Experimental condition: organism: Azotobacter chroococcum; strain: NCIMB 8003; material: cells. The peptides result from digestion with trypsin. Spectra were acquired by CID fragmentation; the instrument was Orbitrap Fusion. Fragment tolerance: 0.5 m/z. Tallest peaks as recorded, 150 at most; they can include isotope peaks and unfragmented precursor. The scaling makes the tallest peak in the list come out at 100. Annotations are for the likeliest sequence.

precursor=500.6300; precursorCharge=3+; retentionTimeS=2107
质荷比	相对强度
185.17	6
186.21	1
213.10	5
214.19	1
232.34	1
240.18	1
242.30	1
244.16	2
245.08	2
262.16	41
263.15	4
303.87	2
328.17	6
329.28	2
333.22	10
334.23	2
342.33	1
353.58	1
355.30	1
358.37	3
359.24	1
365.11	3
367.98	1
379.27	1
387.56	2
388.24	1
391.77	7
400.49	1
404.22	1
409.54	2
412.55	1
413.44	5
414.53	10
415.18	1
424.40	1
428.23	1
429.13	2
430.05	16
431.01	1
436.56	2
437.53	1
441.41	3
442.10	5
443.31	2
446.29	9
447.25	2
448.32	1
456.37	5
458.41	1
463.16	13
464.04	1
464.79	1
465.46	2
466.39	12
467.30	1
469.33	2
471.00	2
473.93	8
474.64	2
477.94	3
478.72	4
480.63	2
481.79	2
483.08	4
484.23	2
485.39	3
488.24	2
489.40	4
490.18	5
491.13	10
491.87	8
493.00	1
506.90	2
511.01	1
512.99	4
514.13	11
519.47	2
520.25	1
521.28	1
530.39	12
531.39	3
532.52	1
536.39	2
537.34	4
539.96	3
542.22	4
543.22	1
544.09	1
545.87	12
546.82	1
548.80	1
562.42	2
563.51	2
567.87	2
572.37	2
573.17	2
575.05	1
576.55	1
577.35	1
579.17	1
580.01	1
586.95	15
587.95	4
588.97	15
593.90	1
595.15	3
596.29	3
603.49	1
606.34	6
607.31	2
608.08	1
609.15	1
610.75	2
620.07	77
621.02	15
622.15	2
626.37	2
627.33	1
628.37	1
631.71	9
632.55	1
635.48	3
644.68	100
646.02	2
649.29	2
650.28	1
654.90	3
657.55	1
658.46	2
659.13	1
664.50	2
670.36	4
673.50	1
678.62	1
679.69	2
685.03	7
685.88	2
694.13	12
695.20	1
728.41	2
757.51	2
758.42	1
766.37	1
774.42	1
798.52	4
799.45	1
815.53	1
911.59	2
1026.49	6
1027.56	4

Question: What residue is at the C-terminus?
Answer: Arginine, written R.

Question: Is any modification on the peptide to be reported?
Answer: Modifications to report: none.

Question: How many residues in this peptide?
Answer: 13 residues.

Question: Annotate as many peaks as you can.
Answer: 262.16 -> y2 +SR, 490.18 -> y4 +LD, 466.39 -> y8++, 530.39 -> y9++ +K, 586.95 -> y10++ +I, 644.68 -> y11++ +D, 430.05 -> y11+++, 694.13 -> y12++ +V, 463.16 -> y12+++, 213.10 -> b2 +IV, 328.17 -> b3 +D, 456.37 -> b8++, 562.42 -> b10++ +VL, 620.07 -> b11++ +D, 185.17 -> a2

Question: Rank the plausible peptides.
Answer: IVDIKGREVLDSR (confident, 99%)

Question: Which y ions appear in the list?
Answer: y2, y4, y8, y9, y10, y11 and y12.